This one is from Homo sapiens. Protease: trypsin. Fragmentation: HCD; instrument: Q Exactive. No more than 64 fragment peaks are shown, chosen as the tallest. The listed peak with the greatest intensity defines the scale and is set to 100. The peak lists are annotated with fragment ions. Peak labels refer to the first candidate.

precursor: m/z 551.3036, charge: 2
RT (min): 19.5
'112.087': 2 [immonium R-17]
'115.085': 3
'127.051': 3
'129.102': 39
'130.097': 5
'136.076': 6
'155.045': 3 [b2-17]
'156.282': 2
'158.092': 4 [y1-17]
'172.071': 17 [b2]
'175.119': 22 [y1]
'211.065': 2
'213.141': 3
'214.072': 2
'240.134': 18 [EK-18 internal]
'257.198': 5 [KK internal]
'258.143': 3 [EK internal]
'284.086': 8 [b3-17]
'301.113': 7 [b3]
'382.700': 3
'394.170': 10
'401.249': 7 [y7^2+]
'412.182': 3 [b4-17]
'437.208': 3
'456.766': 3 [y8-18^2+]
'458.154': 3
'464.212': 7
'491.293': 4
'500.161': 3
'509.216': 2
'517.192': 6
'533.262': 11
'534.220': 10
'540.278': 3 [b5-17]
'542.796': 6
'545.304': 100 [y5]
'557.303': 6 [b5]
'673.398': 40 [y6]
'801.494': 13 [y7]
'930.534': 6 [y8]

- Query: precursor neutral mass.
  1100.593 Da, obtained as 2 × (m/z − 1.00728).

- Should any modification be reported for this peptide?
  The answer is no.

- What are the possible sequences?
    GNEKKPSSVR	99%

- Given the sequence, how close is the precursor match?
  The error is -1.1 ppm, given a calculated m/z of 551.3042.

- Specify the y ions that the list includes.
  y1, y5, y6, y7 and y8.

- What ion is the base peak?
  The peak at m/z 545.304 comes from y5, that is, the last 5 residues (PSSVR), charge 1+.

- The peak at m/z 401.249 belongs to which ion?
  The peak at m/z 401.249 comes from y7^2+, that is, the last 7 residues (KKPSSVR), charge 2+.